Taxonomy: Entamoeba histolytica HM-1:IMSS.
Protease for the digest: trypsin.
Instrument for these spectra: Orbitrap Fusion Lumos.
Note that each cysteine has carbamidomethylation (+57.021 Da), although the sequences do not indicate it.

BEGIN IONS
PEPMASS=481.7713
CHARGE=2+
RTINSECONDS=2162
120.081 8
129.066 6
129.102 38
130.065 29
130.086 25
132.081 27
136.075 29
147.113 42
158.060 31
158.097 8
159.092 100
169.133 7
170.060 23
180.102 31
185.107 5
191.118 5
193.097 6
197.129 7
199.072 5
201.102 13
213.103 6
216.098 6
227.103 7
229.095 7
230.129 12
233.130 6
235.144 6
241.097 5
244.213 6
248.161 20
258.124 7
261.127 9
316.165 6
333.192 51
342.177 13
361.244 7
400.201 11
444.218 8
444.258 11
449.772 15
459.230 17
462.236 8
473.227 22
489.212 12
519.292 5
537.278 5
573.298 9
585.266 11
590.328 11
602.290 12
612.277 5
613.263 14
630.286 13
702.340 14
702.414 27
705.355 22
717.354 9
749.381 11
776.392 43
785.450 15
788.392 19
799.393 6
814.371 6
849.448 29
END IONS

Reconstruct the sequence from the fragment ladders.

The precursor m/z of 481.7713 at charge 2+ translates to a neutral mass of 961.528 Da.

y ions read from the C-terminal end; the starting point is water plus a proton (19.018):
y1 147.113: +128.095 = K
y2 248.161: +101.048 = T
y3 361.244: +113.083 = L/I
y ion 702.414: +341.170 = a gap, not read here
y ion 849.448: +147.034 = M(+15.99)
Taking the last y ion from MH+ leaves 113.09 = L/I

b-ion ladder, read starting at the N-terminus, from a single proton (1.007):
b2 261.127: +260.120 = possibly L/I + M(+15.99), or P + Y
b4 489.212: +228.085 = possibly M + P, or N + N
b5 602.290: +113.078 = L/I
From the final b ion to the full peptide (MH+, water subtracted): 342.23 = a gap, not read here

Partial sequence: LM[Oxidation]<gap 228.085>LLTK. L = Leu or Ile.

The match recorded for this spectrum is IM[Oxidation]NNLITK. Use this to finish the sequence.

228.085: NN, 228.086 by calculation
The whole peptide comes to 961.527 Da, against 961.528 measured.

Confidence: 99%
Fragment matches:
- y1-H2O, 129.102
- y1-NH3, 130.086
- y1, 147.113
- b2-CH4SO, 197.129
- a2, 233.130
- y2, 248.161
- b2, 261.127
- int NNL, 342.177
- y3, 361.244
- p-CH4SO 2+, 449.772
- b4, 489.212
- b5-NH3, 585.266
- b5, 602.290
- y6, 702.414
- y7-CH4SO, 785.450
- b7-NH3, 799.393
- y7, 849.448
Probable co-eluting peptide: WADKEWK, charge 2, m/z 481.74; its peaks: b2 258.124, y2 333.192, y3 462.236, y4 590.328, b5 630.286, y5 705.355, y6 776.392